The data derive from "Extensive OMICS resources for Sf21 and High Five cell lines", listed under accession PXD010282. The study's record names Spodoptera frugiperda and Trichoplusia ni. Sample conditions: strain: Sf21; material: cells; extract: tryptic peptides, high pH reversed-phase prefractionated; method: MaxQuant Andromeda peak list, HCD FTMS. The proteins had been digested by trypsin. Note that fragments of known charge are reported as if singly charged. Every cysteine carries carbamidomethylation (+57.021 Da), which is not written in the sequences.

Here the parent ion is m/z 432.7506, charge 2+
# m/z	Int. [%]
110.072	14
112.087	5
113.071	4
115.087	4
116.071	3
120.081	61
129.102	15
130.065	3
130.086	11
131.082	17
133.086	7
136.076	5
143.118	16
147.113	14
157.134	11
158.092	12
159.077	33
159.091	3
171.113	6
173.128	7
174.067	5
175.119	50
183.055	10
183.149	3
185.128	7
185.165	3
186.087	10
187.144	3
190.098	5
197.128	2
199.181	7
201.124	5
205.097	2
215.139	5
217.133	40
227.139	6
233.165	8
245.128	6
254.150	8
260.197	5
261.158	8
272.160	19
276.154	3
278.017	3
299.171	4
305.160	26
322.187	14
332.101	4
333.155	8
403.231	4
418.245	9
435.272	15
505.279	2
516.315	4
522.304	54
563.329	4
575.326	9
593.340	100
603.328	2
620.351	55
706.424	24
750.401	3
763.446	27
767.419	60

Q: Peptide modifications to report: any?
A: No.

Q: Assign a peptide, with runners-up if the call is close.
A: TGLASLFR
P(correct): 0.99

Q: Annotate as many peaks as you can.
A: y5 = 593.340, imm(F) = 120.081, y4 = 522.304, y1 = 175.119, b2 = 159.077, y7 = 763.446, y2-17 = 305.160, y6 = 706.424, b3 = 272.160, a2 = 131.082, GL-28 internal = 143.118, y3 = 435.272, y2 = 322.187, y1-17 = 158.092, LA-28 internal = 157.134, y5-18 = 575.326, y3-17 = 418.245, b3-18 = 254.150, LF-28 internal = 233.165, LF internal = 261.158, SL-28 internal = 173.128, LA internal = 185.128, GL internal = 171.113, SL internal = 201.124, imm(R-17) = 112.087, y4-17 = 505.279

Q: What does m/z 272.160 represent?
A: It is b3 at m/z 272.160: the first 3 residues (TGL), charge 1+.